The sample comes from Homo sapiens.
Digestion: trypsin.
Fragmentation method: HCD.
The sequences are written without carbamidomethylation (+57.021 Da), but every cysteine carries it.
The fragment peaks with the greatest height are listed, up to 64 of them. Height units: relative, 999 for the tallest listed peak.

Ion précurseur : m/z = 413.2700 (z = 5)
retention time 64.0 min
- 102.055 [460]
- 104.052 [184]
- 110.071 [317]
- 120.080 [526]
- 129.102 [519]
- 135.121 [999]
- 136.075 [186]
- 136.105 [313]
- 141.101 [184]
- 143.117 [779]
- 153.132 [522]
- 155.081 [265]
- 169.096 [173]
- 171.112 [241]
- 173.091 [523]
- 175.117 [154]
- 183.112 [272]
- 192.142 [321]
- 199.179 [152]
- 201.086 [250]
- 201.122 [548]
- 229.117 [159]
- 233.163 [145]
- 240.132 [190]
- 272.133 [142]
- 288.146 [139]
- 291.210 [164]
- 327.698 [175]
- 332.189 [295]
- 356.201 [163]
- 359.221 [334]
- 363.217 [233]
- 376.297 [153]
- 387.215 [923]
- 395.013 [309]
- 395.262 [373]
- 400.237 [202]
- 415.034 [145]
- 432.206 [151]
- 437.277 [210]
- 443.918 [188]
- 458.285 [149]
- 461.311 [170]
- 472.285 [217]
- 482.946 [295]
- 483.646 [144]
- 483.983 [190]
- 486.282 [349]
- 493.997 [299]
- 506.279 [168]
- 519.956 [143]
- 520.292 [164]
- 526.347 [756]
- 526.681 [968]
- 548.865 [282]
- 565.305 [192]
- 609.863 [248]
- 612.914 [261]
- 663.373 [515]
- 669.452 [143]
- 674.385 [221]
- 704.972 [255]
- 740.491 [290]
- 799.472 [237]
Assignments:
m/z 548.865: y(9) 2+
m/z 612.914: y(10) 2+ +K
m/z 669.452: y(11) 2+ +L
m/z 704.972: y(12) 2+ +A
m/z 740.491: y(13) 2+ +A
m/z 493.997: y(13) 3+
m/z 526.347: y(14) 3+ +P
m/z 288.146: b(2) +RM
m/z 387.215: b(3) +V
m/z 486.282: b(4) +V
m/z 129.102: y(1)-H2O
m/z 359.221: a(3)
m/z 458.285: a(4)
m/z 240.132: int. PAA
m/z 104.052: M immonium
m/z 526.681: y(14) 3+ M+1
Rank 1: RMVVPAALKVVRLKPTRK, probability 0.90
Chemical formula: C93H172N30O20S; Calculated monoisotopic mass: 2061.3085 Da; Share of listed intensity explained: 31%; Cleavages seen: 8 of 17